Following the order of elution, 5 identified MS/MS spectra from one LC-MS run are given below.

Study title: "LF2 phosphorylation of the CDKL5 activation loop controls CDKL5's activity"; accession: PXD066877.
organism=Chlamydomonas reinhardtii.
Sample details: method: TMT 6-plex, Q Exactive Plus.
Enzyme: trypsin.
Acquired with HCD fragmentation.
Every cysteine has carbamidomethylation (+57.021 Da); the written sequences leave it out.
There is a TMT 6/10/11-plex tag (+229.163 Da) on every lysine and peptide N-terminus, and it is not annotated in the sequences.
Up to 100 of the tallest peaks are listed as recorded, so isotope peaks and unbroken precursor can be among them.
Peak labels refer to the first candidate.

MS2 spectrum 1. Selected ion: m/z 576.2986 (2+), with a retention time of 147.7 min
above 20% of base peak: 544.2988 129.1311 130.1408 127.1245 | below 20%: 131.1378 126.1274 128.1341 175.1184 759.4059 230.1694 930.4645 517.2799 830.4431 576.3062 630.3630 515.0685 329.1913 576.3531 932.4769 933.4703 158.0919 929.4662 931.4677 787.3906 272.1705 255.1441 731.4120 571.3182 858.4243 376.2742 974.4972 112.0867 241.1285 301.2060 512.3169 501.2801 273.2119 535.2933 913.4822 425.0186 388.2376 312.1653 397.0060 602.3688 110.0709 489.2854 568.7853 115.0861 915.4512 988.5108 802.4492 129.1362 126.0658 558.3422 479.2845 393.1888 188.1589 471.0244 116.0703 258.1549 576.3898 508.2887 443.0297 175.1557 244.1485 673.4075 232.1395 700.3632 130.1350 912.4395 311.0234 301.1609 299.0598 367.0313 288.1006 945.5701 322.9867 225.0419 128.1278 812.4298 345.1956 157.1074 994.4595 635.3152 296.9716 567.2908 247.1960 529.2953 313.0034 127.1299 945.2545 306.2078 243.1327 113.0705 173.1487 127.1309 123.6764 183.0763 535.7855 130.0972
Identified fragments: 175.1184 y1 +R | 393.1888 y3 +AM(+15.99) | 635.3152 y5 +LE | 301.2060 b1 +A | 388.2376 b2 +S | 517.2799 b3 +E | 630.3630 b4 +L | 759.4059 b5 +E | 830.4431 b6 +A | 157.1074 y1-H2O | 158.0919 y1-NH3 | 258.1549 y2-CH4SO | 329.1913 y3-CH4SO | 571.3182 y5-CH4SO | 700.3632 y6-CH4SO | 787.3906 y7-CH4SO | 812.4298 b6-H2O | 913.4822 b7-CH4SO | 273.2119 a1 | 489.2854 a3 | 602.3688 a4 | 731.4120 a5 | 802.4492 a6 | 544.2988 prec-CH4SO++ | 567.2908 prec-H2O++ | 112.0867 immonium R-NH3 | 230.1694 cleaved tag | 126.1274 reporter | 127.1245 reporter | 127.1299 reporter | 127.1309 reporter | 128.1278 reporter | 128.1341 reporter | 129.1311 reporter | 129.1362 reporter | 130.1350 reporter | 130.1408 reporter | 131.1378 reporter
Ranking:
1. ASELEAM(+15.99)R (99%)
PTMs: oxidation on M7 | Chemical formula: C44[13C]4H83N12[15N]O17S | Residues whose order the peaks leave open: none

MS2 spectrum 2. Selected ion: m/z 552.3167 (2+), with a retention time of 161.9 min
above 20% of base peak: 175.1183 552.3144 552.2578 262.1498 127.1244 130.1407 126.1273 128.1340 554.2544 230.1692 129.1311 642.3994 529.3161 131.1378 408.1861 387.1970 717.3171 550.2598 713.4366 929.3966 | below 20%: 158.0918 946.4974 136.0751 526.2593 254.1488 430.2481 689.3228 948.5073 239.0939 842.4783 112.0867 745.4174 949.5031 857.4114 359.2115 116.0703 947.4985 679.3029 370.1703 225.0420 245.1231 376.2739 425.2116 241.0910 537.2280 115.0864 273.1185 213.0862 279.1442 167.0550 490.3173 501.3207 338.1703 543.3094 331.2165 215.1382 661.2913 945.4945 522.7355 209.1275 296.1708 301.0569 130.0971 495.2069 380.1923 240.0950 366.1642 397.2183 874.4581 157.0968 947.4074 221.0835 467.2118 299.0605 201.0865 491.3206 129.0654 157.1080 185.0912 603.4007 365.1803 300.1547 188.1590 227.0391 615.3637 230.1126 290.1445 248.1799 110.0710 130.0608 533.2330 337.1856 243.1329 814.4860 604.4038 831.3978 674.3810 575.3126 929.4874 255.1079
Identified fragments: 175.1183 y1 +R | 262.1498 y2 +S | 575.3126 y5 +LAE | 674.3810 y6 +V | 745.4174 y7 +A | 359.2115 b1 +E | 430.2481 b2 +A | 529.3161 b3 +V | 642.3994 b4 +L | 713.4366 b5 +A | 842.4783 b6 +E | 157.1080 y1-H2O | 158.0918 y1-NH3 | 245.1231 y2-NH3 | 331.2165 a1 | 501.3207 a3 | 814.4860 a6 | 543.3094 prec-H2O++ | 552.3144 prec++ | 112.0867 immonium R-NH3 | 230.1692 cleaved tag | 126.1273 reporter | 127.1244 reporter | 128.1340 reporter | 129.1311 reporter | 130.1407 reporter | 131.1378 reporter
Ranking:
1. EAVLAESR (99%)
PTMs: only the fixed ones | Chemical formula: C44[13C]4H83N12[15N]O16 | From protein: Uncharacterized protein (CHLRE_14g623350v5, A0A2K3CY58) | Residues whose order the peaks leave open: none

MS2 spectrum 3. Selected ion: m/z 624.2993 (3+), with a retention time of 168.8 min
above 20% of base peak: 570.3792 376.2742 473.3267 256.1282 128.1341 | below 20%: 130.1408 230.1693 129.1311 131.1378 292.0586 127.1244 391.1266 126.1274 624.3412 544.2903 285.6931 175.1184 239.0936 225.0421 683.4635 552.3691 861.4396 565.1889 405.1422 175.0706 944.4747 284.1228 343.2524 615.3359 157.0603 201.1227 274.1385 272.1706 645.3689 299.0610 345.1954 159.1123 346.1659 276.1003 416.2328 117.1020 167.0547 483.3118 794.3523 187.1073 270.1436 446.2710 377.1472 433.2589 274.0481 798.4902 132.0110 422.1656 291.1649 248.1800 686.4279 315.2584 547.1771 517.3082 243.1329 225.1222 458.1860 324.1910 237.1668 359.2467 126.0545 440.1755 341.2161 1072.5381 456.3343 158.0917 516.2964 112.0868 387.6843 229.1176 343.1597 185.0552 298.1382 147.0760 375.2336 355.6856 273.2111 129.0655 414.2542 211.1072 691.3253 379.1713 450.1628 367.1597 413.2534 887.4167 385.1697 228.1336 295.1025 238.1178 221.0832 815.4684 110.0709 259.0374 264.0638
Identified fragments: 175.1184 y1 +R | 375.2336 y3 +SL | 446.2710 y4 +A | 517.3082 y5 +A | 645.3689 y6 +Q | 861.4396 y8 +SE | 345.1954 b1 +D | 416.2328 b2 +A | 544.2903 b3 +Q | 691.3253 b4 +M(+15.99) | 158.0917 y1-NH3 | 944.4747 y9-CH4SO | 516.2964 a3 | 112.0868 immonium R-NH3 | 230.1693 cleaved tag | 126.1274 reporter | 127.1244 reporter | 128.1341 reporter | 129.1311 reporter | 130.1408 reporter | 131.1378 reporter
Ranking:
1. DAQM(+15.99)TAM(+15.99)SEQAASLR (90%)
PTMs: oxidation on M4 and oxidation on M7 | Chemical formula: C71[13C]4H128N21[15N]O29S2 | From protein: Radial spoke protein 17 (RSP17, Q27YT8) | Residues whose order the peaks leave open: T5-M7, S8-E9, S13-L14

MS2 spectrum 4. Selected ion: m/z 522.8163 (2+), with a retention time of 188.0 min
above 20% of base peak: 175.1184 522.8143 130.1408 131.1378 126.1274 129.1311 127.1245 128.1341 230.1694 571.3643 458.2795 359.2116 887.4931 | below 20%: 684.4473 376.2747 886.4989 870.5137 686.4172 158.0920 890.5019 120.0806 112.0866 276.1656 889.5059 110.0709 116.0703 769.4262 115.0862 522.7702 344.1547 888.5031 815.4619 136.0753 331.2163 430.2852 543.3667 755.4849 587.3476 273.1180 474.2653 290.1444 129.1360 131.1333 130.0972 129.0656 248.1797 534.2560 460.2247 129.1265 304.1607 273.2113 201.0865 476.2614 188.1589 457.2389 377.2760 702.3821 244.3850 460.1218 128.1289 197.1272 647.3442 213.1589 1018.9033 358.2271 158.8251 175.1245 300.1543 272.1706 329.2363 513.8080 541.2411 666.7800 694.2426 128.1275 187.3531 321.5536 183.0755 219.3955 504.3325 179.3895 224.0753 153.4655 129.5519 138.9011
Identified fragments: 175.1184 y1 +R | 290.1444 y2 +D | 474.2653 y4 +IA | 587.3476 y5 +I | 686.4172 y6 +V | 359.2116 b1 +E | 458.2795 b2 +V | 571.3643 b3 +I | 684.4473 b4 +I | 755.4849 b5 +A | 870.5137 b6 +D | 158.0920 y1-NH3 | 273.1180 y2-NH3 | 344.1547 y3-NH3 | 457.2389 y4-NH3 | 331.2163 a1 | 430.2852 a2 | 543.3667 a3 | 513.8080 prec-H2O++ | 522.8143 prec++ | 213.1589 internal VI | 300.1543 internal IAD | 112.0866 immonium R-NH3 | 230.1694 cleaved tag | 126.1274 reporter | 127.1245 reporter | 128.1275 reporter | 128.1289 reporter | 128.1341 reporter | 129.1265 reporter | 129.1311 reporter | 129.1360 reporter | 130.1408 reporter | 131.1333 reporter | 131.1378 reporter
Ranking:
1. EVIIADR (98%)
PTMs: only the fixed ones | Chemical formula: C43[13C]4H82N11[15N]O14 | From protein: diphthine methyl ester synthase (CHLRE_05g233300v5, A0A2K3DRT9) | Residues whose order the peaks leave open: none

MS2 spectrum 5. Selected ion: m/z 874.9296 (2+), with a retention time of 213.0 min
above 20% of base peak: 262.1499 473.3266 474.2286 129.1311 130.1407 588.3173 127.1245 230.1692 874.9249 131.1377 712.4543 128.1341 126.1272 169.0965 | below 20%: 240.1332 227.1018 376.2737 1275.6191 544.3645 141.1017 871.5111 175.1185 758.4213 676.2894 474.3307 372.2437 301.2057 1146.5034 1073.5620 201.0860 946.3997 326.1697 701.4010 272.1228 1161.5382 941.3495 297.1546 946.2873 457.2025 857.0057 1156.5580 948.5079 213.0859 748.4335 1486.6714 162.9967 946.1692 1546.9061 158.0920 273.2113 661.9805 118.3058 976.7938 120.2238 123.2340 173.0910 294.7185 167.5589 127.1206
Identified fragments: 175.1185 y1 +R | 262.1499 y2 +S | 474.2286 y4 +PD | 676.2894 y6 +SD | 1161.5382 y11 | 301.2057 b1 +A | 372.2437 b2 +A | 588.3173 b4 +TD | 701.4010 b5 +L | 758.4213 b6 +G | 871.5111 b7 +I | 1073.5620 b9 +SD | 1275.6191 b11 +SD | 158.0920 y1-NH3 | 457.2025 y4-NH3 | 273.2113 a1 | 874.9249 prec++ | 173.0910 internal AT | 213.0859 internal DP | 230.1692 cleaved tag | 126.1272 reporter | 127.1206 reporter | 127.1245 reporter | 128.1341 reporter | 129.1311 reporter | 130.1407 reporter | 131.1377 reporter
Ranking:
1. AATDLGISDSDPDSR (99%)
PTMs: only the fixed ones | Chemical formula: C68[13C]4H118N19[15N]O30 | From protein: VIT domain-containing protein (CHLRE_06g297800v5, A0A2K3DQQ3) | Residues whose order the peaks leave open: T3-D4, S8-D9, S10-D11, P12-D13